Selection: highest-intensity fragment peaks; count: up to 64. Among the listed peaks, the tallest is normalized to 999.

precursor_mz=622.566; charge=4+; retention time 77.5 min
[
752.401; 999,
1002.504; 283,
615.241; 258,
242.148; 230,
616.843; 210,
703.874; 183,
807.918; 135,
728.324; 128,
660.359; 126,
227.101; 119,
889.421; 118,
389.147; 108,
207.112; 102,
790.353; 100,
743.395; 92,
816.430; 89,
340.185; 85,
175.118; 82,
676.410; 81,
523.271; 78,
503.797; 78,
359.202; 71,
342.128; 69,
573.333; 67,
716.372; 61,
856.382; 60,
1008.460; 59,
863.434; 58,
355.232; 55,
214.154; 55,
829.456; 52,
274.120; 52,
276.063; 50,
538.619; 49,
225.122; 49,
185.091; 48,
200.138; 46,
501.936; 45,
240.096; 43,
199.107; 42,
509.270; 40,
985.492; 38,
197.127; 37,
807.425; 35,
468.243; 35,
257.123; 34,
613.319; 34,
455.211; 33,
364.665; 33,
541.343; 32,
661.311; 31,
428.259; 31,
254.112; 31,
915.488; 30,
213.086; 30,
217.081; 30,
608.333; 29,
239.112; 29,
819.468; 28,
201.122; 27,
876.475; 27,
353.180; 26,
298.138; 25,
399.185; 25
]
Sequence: LC[Carbamidomethyl]DPELQQPSSPELTLRPGHGR (99%)
Formula: C105H171N33O35S; Theoretical neutral mass: 2486.2336 Da; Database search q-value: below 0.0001; Residues whose order the peaks leave open: L1-C2, P4-E5, P12-E13, L14-R17, P18-G21
Peak labels:
ion	m/z
y1	175.118
internal-PS	185.091
internal-PE-CO	199.107
internal-DP	213.086
internal-LQ-CO	214.154
internal-PE	227.101
internal-LQ	242.148
internal-QQ	257.123
b2	274.120
internal-C[Carbamidomethyl]D	276.063
internal-PEL	340.185
internal-DPE	342.128
b3	389.147
internal-DPEL	455.211
internal-PELQ	468.243
y14^3	501.936
y9^2	503.797
y5	523.271
y11-NH3^2	608.333
b5	615.241
y11^2	616.843
y12^2	660.359
y13^2	703.874
b6	728.324
y14-H2O^2	743.395
y14^2	752.401
y15-H2O^2	807.425
y15-NH3^2	807.918
y15^2	816.430
b7	856.382
y8-NH3	876.475

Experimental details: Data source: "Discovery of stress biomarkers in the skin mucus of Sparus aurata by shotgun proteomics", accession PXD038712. Sample: Sparus aurata. Conditions of this sample: material: skin mucus; treatment: hypoxia. Proteins were cut into peptides with trypsin. Note that the instrument was Q Exactive.